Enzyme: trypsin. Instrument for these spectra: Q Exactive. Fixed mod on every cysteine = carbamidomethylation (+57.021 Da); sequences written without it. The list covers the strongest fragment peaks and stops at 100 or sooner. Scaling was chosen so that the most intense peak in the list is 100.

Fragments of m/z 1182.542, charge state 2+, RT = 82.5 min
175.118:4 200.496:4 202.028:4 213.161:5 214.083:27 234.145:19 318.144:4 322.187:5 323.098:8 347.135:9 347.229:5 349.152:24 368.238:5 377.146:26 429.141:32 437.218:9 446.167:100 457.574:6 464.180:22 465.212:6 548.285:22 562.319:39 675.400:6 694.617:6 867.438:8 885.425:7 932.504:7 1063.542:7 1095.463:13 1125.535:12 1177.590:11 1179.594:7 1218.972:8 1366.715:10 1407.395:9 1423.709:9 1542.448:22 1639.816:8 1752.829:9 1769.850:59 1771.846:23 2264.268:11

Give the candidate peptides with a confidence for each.
(+42.01)-GNYSMPGYFQNMEQIGSALSK
Certainty: 0.99

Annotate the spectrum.
446.167 = b4-H2O, 1769.850 = y16, 562.319 = y6, 214.083 = b2, 377.146 = b3, 349.152 = a3, 464.180 = b4, 234.145 = y2, 1177.590 = y11, 1752.829 = y16-NH3, 885.425 = y16^2+, 932.504 = y9, 1063.542 = y10, 465.212 = int PGYF, 675.400 = y7, 347.229 = y3, 318.144 = int PGY

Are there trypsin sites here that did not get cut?
There are none.

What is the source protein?
Glutaconyl-CoA decarboxylase subunit alpha (FUT82_03405, A0AAE6ITU4, Treponema phagedenis), residues 2 to 22; it is shared, with other genes numbering 1.